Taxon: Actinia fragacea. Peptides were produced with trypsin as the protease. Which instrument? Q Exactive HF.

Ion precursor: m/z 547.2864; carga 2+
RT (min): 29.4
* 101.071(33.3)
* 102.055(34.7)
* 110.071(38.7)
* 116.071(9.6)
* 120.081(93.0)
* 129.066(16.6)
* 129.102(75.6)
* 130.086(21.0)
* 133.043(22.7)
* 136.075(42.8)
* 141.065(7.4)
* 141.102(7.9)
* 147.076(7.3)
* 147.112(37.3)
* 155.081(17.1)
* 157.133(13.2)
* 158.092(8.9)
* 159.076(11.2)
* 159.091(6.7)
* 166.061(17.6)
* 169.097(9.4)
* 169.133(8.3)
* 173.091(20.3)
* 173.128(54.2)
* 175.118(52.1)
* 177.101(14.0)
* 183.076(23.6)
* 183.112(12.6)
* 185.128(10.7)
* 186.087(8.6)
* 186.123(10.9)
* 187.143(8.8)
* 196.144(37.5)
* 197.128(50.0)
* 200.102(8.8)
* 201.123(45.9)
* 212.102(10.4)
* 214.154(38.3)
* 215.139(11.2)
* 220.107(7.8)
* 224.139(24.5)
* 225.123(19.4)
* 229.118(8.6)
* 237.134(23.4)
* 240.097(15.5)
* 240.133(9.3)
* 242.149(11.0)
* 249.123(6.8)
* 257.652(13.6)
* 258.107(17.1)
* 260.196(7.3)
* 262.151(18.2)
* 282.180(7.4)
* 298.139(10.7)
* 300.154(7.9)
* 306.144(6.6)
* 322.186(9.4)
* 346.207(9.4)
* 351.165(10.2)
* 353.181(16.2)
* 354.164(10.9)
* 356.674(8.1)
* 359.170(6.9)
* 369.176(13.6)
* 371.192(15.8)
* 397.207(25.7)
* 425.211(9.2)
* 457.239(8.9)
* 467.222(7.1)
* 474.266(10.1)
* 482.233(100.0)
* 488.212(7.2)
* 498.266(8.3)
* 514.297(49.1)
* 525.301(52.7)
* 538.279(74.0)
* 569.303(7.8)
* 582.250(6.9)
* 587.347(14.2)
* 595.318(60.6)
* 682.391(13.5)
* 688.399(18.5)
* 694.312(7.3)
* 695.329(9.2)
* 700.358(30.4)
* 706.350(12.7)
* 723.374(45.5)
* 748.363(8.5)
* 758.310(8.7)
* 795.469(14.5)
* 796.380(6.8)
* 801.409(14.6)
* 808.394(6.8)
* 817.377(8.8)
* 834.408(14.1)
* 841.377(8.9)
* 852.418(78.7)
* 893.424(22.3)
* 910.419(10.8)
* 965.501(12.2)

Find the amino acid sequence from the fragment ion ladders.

Converting the precursor at m/z 547.2864 (2+) to neutral mass gives 1092.558 Da.

y series, read from the C-terminus, beginning at water plus a proton (19.018):
y1 175.118: +156.100 = R
y2 262.151: +87.033 = S
y3 425.211: +163.060 = Y
y4 482.233: +57.022 = G
y5 595.318: +113.085 = L/I
y6 723.374: +128.056 = Q
y7 852.418: +129.044 = E
y8 965.501: +113.083 = L/I
MH+ - last y ion: 128.06 = Q

Reading from the N-terminal end, the b series starts at a proton (1.007):
b2 242.149: +241.142 = a gap that may be L/I + Q (this step gives no order)
b3 371.192: +129.043 = E

QLEQLGYSR is the matched peptide, and its calculated mass is 1092.556 Da. The steps do not tell L from I, so the letters chosen there are not shown by the ladders.

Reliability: 99%
Annotated peaks: a1 at 101.071, immonium E at 102.055, immonium Y at 136.075, y1-NH3 at 158.092, y1 at 175.118, a2 at 214.154, b2-H2O at 224.139, b2-NH3 at 225.123, b2 at 242.149, y2 at 262.151, b3-H2O at 353.181, b3-NH3 at 354.164, b3 at 371.192, y3 at 425.211, y4 at 482.233, precursor-H2O^2 at 538.279, y5 at 595.318, y6-NH3 at 706.350, y6 at 723.374, y7-H2O at 834.408, y7 at 852.418, y8 at 965.501